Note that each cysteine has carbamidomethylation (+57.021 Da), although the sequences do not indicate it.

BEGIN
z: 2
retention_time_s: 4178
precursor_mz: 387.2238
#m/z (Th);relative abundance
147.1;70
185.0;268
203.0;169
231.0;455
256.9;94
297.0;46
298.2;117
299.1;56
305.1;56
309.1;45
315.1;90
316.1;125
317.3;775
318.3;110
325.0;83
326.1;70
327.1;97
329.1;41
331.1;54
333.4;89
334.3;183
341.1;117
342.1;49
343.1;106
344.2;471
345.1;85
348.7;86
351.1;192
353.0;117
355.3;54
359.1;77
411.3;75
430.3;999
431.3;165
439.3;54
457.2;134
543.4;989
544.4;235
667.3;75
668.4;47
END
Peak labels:
147.1: y1
317.3: y3
430.3: y4
543.4: y5
231.0: b2
344.2: b3
457.2: b4
439.3: b4-H2O
203.0: a2
316.1: a3
431.3: y4 isotope
544.4: y5 isotope
Possible sequences:
1) DDIIGLK (99%)
Mods: none | Formula: C34H60N8O12 | Calculated monoisotopic mass: 772.4331 Da | Bonds covered: 4 of 6 | From protein: Dolichyl-phosphate-mannose--protein mannosyltransferase 4 (ogm4, O42933) | Position in protein: 527-533 | Taxon: Schizosaccharomyces pombe | Stretches of unproven order: G5-L6

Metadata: Sampled organism(s): Schizosaccharomyces pombe OY26. Cells lysed in RIPA with protease inhibitors, short in-gel run on 4-12% Bis-Tris gel, reduction/alkylation, in-gel digestion (AspN or GluC, 16 h), C18 StageTip desalting; nanoLC C18 110 min gradient, Orbitrap Elite, top-20 CID in ion trap. Recorded for this sample: strain: oy26; material: whole cell lysate; extract: in-gel digest with AspN. Protease for the digest: Asp-N. Peptides were fragmented with CID and the spectra were recorded on LTQ Orbitrap Elite. Low-resolution MS/MS; allow 0.5 m/z on fragment masses.